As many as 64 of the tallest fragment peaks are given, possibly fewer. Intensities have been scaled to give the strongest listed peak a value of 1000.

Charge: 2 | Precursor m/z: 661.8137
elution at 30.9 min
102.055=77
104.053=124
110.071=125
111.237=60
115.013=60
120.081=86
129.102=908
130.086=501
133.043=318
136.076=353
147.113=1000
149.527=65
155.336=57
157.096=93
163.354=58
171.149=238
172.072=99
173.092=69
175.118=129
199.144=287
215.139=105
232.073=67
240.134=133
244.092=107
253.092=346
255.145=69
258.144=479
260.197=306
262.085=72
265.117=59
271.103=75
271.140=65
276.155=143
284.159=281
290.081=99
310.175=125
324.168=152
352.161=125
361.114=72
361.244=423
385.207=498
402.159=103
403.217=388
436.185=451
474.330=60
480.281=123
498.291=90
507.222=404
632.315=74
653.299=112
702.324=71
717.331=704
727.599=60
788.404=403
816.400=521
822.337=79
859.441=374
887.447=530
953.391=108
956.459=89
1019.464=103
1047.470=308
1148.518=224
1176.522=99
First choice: RC(+57.02)ETLGVAC(+57.02)EK - confident, 99%
PTMs: carbamidomethylation on C2 and carbamidomethylation on C9 | Chemical formula: C52H91N17O19S2 | Mass error: +0.7 ppm | Intensity explained: 58% | Bond coverage: 5 of 10 | Observed mass: 1321.613 Da | Order not shown by the fragments: R1-G6
Marked peaks: Imm-E (102.055), y1-18 (129.102), y1-17 (130.086), Imm-C(cam) (133.043), y1 (147.113), int(GV) (157.096), int(TL) (215.139), int(AC(+57.02)) (232.073), y2-18 (258.144), int(C(+57.02)E-28) (262.085), y2 (276.155), int(C(+57.02)E) (290.081), int(AC(+57.02)E) (361.114), y3 (436.185), y4 (507.222), precursor-17^2+ (653.299), b6 (717.331), a7 (788.404), b7 (816.400), y8-18 (859.441), b8 (887.447), b9 (1047.470), y10-18 (1148.518), b10 (1176.522)

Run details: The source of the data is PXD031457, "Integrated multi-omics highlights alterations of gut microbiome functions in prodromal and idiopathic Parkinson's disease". Sample conditions: organism: human gut metagenome; material: feces. Digestion of the proteins employed trypsin. Acquisition instrument: Q Exactive HF.